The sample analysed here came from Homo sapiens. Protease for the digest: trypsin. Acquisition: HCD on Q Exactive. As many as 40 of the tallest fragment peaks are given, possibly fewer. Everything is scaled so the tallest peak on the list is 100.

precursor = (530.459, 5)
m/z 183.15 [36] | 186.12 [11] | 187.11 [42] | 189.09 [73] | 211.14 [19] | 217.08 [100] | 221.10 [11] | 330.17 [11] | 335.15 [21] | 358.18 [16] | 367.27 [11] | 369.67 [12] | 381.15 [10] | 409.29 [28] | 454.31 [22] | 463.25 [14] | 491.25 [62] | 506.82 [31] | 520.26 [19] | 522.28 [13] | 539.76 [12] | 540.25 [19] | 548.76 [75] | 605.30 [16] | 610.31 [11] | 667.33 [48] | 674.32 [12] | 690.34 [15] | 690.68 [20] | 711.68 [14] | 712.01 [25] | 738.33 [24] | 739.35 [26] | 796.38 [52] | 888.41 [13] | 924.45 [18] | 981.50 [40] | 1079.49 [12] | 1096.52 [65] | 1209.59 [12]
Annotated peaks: 548.76 = y8^2 | 1096.52 = y8 | 187.11 = b2 | 739.35 = y5 | 738.33 = internal PIM(ox)HQD | 335.15 = y2 | 540.25 = y8-NH3^2 | 358.18 = internal PIM(ox) | 605.30 = y9^2 | 711.68 = y16^3 | 463.25 = y3 | 888.41 = y13^2 | 539.76 = y8-H2O^2 | 1079.49 = y8-NH3 | 1209.59 = y9 | 610.31 = y4 | 330.17 = internal SEL | 381.15 = internal HQD
Sequence: SVSELPIM(ox)HQDWLNGK(cm)EFKC(cam)R (35%)
Measured neutral mass: 2647.259 Da